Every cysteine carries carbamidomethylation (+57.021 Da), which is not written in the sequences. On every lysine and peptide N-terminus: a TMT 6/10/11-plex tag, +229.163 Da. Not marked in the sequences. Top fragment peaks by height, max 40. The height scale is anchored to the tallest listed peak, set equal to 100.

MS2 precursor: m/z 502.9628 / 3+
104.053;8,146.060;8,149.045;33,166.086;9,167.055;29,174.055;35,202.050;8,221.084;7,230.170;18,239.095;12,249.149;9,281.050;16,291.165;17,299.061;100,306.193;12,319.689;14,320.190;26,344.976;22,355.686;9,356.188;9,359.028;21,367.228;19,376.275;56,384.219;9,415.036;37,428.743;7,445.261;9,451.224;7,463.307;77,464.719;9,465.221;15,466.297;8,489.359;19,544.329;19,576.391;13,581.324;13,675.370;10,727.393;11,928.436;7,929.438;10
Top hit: SQVMTGNAIK [99%]
Formula: C59[13C]8H117N15[15N]2O19S | Calculated mass: 1505.8641 Da | Matched intensity: 18% | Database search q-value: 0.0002 | Observed mass: 1505.867 Da
Fragment annotation: y1 = 376.275; b3 = 544.329; y2 = 489.359; tag ion = 230.170; b4 = 675.370; b2 = 445.261; imm. M = 104.053

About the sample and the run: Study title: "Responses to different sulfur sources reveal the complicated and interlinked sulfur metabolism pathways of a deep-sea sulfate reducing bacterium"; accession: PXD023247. Source organism: Oceanidesulfovibrio marinus. Conditions of this sample: run type: fraction series; strain: CS1; material: cells. Digestion of the proteins employed trypsin. Instrument = Q Exactive Plus; fragmentation = HCD.